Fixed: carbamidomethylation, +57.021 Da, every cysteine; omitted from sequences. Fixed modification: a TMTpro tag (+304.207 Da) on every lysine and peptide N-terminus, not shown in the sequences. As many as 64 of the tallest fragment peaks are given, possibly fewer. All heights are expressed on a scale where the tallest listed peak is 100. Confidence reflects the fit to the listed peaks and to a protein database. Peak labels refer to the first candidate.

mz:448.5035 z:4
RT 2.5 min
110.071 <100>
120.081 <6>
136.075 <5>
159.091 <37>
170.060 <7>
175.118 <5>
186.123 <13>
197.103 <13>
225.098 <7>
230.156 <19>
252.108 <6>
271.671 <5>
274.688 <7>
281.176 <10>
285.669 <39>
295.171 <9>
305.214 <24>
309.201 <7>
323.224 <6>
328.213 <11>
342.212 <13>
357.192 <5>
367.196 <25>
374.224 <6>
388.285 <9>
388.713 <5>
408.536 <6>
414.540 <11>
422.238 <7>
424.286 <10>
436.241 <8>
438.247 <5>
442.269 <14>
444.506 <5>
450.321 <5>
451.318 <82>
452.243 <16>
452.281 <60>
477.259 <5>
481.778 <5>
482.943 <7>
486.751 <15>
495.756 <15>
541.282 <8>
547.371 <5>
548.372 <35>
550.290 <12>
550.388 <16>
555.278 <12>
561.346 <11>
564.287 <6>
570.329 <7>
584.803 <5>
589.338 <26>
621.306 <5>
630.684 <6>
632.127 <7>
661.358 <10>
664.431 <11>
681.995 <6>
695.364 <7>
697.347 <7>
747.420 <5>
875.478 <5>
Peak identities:
| m/z | ion |
|---|---|
| 110.07 | imm H |
| 120.08 | imm F |
| 159.09 | imm W |
| 197.10 | int(SH-CO) |
| 225.10 | int(SH) |
| 252.11 | int(HN) |
| 295.17 | b2++ |
| 305.21 | whole tag |
| 414.54 | b7+++ |
| 424.29 | a1+ |
| 451.32 | y1+ |
| 452.24 | b4++ |
| 452.28 | b1+ |
| 486.75 | b5-H2O++ |
| 495.76 | b5++ |
| 550.39 | y2+ |
| 555.28 | b6-H2O++ |
| 561.35 | a2+ |
| 564.29 | b6++ |
| 589.34 | b2+ |
| 621.31 | b7++ |
| 661.36 | y8-H2O++ |
| 664.43 | y3+ |
| 747.42 | a3+ |
Top candidate: FHWQSHNVK (near certain, 99%)
Chemical formula: C71[13C]14H125N19[15N]4O19
Theoretical neutral mass: 1789.9873 Da
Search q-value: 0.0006
Protein: Unconventional myosin-If (MYO1F, O00160)
Protein's organism: Homo sapiens
Observed mass: 1789.985 Da
Stretches of unproven order: W3-Q4

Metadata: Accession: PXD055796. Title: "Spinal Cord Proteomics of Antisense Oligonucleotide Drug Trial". The sample is from Homo sapiens. Sample conditions: run type: fraction series; material: spinal cord tissue; extract: high-pH reversed-phase peptide fraction; fraction: 24. The enzyme used for digestion was trypsin. The fragmentation method was HCD, and the measurements were made on Orbitrap Astral.